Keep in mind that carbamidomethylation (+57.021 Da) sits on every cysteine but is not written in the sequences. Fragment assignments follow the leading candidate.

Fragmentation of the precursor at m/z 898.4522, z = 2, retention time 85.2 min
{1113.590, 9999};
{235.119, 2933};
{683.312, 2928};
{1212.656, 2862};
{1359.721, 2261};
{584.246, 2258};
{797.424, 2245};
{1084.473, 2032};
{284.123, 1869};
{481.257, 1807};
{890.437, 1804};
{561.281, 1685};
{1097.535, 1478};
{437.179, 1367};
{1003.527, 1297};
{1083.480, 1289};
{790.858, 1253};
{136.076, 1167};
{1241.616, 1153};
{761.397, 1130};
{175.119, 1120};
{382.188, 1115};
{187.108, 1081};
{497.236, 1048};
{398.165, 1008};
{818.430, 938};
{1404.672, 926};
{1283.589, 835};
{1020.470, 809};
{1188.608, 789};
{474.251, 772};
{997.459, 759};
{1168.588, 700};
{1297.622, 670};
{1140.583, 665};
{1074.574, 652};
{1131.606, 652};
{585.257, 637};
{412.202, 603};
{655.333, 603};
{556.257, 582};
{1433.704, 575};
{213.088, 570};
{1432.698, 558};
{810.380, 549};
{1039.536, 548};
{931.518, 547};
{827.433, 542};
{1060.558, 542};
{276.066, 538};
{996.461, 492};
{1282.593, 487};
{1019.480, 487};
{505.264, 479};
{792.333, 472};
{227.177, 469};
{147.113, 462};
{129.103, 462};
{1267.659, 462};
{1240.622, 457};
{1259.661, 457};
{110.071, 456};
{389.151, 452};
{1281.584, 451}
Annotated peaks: 110.071 = imm H | 175.119 = y1 | 382.188 = internal PHF | 437.179 = b4 | 481.257 = internal PHFV | 584.246 = b5 | 683.312 = b6 | 797.424 = y14++ | 1113.590 = y10 | 1212.656 = y11 | 1359.721 = y12
ID: SDPHFVPEAAELTINR (high)
Modified residues: none
Precursor error: -0.1 ppm
Cleavages seen: 5 of 15
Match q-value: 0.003

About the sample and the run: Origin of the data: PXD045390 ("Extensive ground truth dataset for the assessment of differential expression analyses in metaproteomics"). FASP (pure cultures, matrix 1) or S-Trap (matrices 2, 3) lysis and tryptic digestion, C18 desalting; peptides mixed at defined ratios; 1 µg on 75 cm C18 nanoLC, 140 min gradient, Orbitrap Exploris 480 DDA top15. The digesting enzyme was trypsin. MS/MS on Orbitrap Exploris 480, fragmentation by HCD.